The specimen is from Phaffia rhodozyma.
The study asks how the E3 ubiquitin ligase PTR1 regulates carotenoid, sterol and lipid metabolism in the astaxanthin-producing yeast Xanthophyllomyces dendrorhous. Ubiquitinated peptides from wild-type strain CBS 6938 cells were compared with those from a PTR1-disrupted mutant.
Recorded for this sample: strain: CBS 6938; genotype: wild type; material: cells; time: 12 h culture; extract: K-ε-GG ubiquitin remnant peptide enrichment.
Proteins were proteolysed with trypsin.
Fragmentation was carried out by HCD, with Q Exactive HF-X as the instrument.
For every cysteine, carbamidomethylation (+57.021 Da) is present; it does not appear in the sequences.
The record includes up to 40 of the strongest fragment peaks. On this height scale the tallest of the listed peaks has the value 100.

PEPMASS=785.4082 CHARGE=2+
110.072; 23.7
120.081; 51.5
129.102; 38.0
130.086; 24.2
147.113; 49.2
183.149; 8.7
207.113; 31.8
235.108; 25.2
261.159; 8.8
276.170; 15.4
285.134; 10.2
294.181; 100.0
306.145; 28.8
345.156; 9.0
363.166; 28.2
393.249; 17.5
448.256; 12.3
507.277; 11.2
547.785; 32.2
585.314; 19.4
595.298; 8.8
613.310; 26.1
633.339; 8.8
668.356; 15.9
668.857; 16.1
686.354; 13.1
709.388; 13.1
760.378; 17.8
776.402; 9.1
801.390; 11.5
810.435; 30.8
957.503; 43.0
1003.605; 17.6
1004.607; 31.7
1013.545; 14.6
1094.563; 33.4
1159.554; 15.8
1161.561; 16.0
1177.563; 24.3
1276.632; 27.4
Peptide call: SFAGLHFTGSTAVFK
How sure: confident
Mods: none | Elemental formula: C74H108N18O20 | Mass error: +2.0 ppm | Explained intensity: 84% | Bond coverage: 10 of 14 | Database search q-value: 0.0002 | Organism: Phaffia rhodozyma | Observed mass: 1568.802 Da | Residues the ladder does not order: S1-F2, G9-A12
Ion assignments: {"immonium H": 110.072, "immonium F": 120.081, "y(1)-H2O": 129.102, "y(1)-NH3": 130.086, "y(1)": 147.113, "a(2)": 207.113, "b(2)": 235.108, "y(2)-H2O": 276.170, "internal-HF": 285.134, "y(2)": 294.181, "b(3)": 306.145, "b(4)-H2O": 345.156, "b(4)": 363.166, "y(3)": 393.249, "y(10)²⁺": 547.785, "a(6)": 585.314, "b(6)-H2O": 595.298, "b(6)": 613.310, "y(13)²⁺": 668.356, "y(13)²⁺+i": 668.857, "y(7)": 709.388, "b(7)": 760.378, "prec-H2O²⁺": 776.402, "y(8)": 810.435, "y(9)": 957.503, "y(10)": 1094.563, "b(12)-H2O": 1159.554, "b(12)": 1177.563, "b(13)": 1276.632}